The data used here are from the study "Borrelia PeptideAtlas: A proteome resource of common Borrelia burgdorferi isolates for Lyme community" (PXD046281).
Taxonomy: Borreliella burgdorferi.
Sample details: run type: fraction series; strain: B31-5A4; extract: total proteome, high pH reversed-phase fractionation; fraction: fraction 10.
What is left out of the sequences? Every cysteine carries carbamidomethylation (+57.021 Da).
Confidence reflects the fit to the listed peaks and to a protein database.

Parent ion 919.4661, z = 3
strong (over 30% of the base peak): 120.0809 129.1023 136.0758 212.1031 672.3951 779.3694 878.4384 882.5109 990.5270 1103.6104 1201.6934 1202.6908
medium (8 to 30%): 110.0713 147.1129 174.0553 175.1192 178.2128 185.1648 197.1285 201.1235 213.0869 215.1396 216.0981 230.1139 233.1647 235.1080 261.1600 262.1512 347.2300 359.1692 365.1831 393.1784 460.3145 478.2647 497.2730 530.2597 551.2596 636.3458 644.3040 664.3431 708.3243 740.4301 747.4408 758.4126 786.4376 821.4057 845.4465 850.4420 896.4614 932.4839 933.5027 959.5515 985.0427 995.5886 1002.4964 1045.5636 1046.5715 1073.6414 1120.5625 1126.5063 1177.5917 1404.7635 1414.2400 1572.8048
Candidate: GTAYISDIGM[Oxidation]TGGLNSVIGFNPDISLK
Estimated probability: 99%
Other candidates: nothing close
PTMs: oxidation on M10
Molecular formula: C121H194N30O41S
Monoisotopic mass: 2755.3738 Da
Intensity explained: 53%
Precursor neutral mass: 2755.376 Da
Ion assignments: 120.0809: imm F | 129.1023: y1-H2O | 136.0758: imm Y | 147.1129: y1 | 201.1235: int. IS | 212.1031: b3-H2O | 213.0869: int. PD | 216.0981: int. TGG | 230.1139: b3 | 235.1080: int. AY | 347.2300: y3 | 359.1692: int. FNP | 365.1831: a4 | 393.1784: b4 | 460.3145: y4 | 672.3951: y6 | 708.3243: b7 | 786.4376: y7 | 821.4057: b8 | 933.5027: y8 | 990.5270: y9 | 1103.6104: y10 | 1126.5063: b11 | 1202.6908: y11